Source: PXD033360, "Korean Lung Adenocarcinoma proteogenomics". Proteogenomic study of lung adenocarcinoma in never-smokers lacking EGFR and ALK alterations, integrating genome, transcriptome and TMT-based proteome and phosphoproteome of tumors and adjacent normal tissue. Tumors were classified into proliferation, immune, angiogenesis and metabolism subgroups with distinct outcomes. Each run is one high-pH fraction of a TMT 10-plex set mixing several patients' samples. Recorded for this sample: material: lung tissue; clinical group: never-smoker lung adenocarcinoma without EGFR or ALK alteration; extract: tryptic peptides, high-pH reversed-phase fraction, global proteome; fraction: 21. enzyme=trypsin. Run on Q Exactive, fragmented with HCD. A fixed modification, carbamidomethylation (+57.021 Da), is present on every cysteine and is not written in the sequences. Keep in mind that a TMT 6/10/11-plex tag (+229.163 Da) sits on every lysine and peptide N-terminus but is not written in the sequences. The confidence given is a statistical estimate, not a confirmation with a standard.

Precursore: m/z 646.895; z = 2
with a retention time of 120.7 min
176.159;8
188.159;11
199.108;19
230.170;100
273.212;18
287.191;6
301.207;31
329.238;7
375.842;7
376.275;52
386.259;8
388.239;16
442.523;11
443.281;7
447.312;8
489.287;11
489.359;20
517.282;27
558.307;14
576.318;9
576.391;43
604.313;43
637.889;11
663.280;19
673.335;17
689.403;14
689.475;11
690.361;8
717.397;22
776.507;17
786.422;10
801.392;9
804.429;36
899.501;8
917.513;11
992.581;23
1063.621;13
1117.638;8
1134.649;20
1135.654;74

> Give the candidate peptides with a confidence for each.
ASESISLK
Est. probability: 0.99

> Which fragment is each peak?
230.170 -> tag ion, 376.275 -> y1, 604.313 -> b4, 576.391 -> y3, 804.429 -> b6, 301.207 -> b1, 517.282 -> b3, 992.581 -> y7, 717.397 -> b5, 489.359 -> y2, 273.212 -> a1, 776.507 -> y5, 388.239 -> b2, 689.403 -> a5, 637.889 -> parent-H2O 2+, 489.287 -> a3, 917.513 -> b7, 689.475 -> y4, 786.422 -> b6-H2O, 576.318 -> a4, 899.501 -> b7-H2O

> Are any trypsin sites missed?
No missed cleavages.

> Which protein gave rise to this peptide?
LIM domain only protein 7 (LMO7, Q8WWI1), residues 1184 to 1191.